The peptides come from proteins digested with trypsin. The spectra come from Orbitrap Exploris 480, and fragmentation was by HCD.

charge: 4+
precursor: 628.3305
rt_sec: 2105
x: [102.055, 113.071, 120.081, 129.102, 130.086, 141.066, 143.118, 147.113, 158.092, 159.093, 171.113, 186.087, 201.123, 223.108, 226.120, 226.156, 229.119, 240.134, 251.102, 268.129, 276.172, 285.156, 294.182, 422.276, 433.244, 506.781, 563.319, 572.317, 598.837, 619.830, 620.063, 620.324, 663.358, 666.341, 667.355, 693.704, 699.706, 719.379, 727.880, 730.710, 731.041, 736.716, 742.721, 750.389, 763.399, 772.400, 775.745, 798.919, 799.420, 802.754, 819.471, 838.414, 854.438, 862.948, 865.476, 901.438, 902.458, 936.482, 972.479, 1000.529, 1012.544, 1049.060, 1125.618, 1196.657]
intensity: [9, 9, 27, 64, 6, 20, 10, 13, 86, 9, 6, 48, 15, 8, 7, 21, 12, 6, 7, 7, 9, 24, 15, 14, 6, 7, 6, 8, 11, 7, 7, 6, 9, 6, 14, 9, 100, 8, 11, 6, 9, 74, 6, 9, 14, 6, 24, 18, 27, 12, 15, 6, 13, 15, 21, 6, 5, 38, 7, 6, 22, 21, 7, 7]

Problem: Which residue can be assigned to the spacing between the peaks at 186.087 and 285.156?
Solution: Observed 99.069, residue mass 99.068, matched to valine (V).

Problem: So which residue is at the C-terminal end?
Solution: K, lysine.

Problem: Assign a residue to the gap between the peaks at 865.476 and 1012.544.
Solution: Difference 147.068, in line with phenylalanine (F) (residue mass 147.068).

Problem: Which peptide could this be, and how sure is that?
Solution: NAVEPKFQAAEEALFKAEDKFK
Est. probability: 0.99

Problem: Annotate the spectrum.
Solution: 699.706 y18³⁺, 158.092 a2, 129.102 y1-H2O, 186.087 b2, 936.482 y16²⁺, 799.420 y21³⁺, 120.081 imm(F), 775.745 y20³⁺, 285.156 b3, 1012.544 y8, 865.476 y7, 1049.060 y18²⁺, 226.156 int(PK), 798.919 y14²⁺, 294.182 y2, 862.948 y15²⁺, 201.123 int(VE-CO), 667.355 y17³⁺, 763.399 y13²⁺, 422.276 y3, 147.113 y1, 854.438 y15-NH3²⁺, 229.119 int(VE), 598.837 y10²⁺, 727.880 y12²⁺, 143.118 int(AV-CO), 102.055 imm(E), 663.358 y11²⁺, 276.172 y2-H2O, 572.317 int(PKFQA), 719.379 y6-H2O, 268.129 b3-NH3, 506.781 y8²⁺, 1000.529 y17²⁺, 563.319 y9²⁺, 171.113 int(AV), 433.244 y7²⁺, 742.721 y19³⁺, 130.086 y1-NH3, 666.341 y5

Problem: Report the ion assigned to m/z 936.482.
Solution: The signal at m/z 936.482 is annotated y16²⁺: the last 16 residues (FQAAEEALFKAEDKFK), charge 2+.

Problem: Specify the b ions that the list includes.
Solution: b2 and b3.

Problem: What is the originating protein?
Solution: Uncharacterized protein (Amuc_0126, B2ULS6), residues 678 to 699.